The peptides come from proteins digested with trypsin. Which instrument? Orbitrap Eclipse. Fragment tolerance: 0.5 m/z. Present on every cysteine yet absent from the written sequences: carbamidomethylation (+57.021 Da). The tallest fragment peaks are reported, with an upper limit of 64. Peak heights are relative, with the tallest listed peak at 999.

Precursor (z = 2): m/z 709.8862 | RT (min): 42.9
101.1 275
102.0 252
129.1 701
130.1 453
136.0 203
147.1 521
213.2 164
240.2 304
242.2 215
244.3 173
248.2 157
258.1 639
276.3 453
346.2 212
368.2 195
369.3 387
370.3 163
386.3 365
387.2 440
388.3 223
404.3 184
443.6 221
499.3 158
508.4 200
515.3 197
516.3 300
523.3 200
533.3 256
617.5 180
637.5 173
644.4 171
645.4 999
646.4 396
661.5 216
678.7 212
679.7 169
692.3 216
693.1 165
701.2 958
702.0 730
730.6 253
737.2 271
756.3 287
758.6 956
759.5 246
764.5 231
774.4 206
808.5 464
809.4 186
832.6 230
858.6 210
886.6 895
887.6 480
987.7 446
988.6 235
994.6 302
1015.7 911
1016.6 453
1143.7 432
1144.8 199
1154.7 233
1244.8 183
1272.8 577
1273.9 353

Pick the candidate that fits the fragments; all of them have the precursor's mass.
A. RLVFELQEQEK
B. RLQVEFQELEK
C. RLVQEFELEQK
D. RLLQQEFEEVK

A, which is RLVFELQEQEK. Count of matched b and y ions: 17 for A, 7 for B, 9 for C and 2 for D.

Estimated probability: 99%
Fragment matches: 645.4 -> b5, 701.2 -> p-H2O++, 758.6 -> b6, 1015.7 -> b8, 886.6 -> b7, 129.1 -> a1 or y1-H2O, 1272.8 -> b10, 147.1 -> y1, 887.6 -> b7 isotope, 1016.6 -> b8 isotope, 276.3 -> y2, 1143.7 -> b9, 646.4 -> b5 isotope, 369.3 -> b3, 386.3 -> y3-H2O, 1273.9 -> b10 isotope, 516.3 -> b4 or y4-NH3, 533.3 -> y4, 759.5 -> b6 isotope, 661.5 -> y5, 242.2 -> a2, 858.6 -> a7, 774.4 -> y6, 508.4 -> b8++, 1144.8 -> b9 isotope, 515.3 -> y4-H2O, 404.3 -> y3, 1244.8 -> y10-H2O or a10, 617.5 -> a5, 644.4 -> y5-NH3, 499.3 -> b4-NH3